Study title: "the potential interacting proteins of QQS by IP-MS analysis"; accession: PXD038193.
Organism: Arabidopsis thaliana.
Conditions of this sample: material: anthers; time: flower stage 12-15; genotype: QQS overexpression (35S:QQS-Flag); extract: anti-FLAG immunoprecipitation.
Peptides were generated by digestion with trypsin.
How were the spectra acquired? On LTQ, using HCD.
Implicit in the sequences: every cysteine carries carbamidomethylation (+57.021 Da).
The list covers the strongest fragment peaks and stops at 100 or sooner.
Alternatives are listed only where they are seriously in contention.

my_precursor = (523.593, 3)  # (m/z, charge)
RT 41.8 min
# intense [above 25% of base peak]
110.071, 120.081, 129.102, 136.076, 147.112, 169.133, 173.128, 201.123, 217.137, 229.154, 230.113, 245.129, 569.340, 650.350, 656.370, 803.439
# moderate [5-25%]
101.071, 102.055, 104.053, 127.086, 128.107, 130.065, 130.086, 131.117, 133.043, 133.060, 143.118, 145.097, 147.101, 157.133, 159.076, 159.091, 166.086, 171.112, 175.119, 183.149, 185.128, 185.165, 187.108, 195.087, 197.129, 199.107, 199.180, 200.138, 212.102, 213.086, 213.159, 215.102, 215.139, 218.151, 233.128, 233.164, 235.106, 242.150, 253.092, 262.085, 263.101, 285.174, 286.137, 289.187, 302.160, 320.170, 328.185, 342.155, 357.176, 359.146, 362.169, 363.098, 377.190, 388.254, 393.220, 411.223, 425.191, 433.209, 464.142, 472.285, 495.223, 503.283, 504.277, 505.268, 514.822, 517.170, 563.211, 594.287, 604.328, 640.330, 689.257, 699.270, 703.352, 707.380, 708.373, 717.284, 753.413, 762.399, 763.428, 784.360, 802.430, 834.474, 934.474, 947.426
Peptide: VTCSDATAIFDVAAK
Reliability: 99%
Modifications: only the fixed ones
Molecular formula: C67H109N17O24S
Explained intensity: 31%
Observed mass: 1567.757 Da
Assignments: [(147.112, "y1"), (218.151, "y2"), (289.187, "y3"), (145.097, "y3^2"), (388.254, "y4"), (503.283, "y5"), (650.350, "y6"), (763.428, "y7"), (834.474, "y8"), (201.123, "b2"), (563.211, "b5"), (129.102, "y1-H2O"), (130.086, "y1-NH3"), (200.138, "y2-H2O"), (717.284, "b7-H2O"), (173.128, "a2"), (242.150, "VAA internal"), (286.137, "DVA internal"), (357.176, "DVAA internal"), (362.169, "FDV internal"), (363.098, "CSD internal"), (433.209, "FDVA internal"), (464.142, "TCSD internal"), (120.081, "imm F"), (133.043, "imm C(cam)")]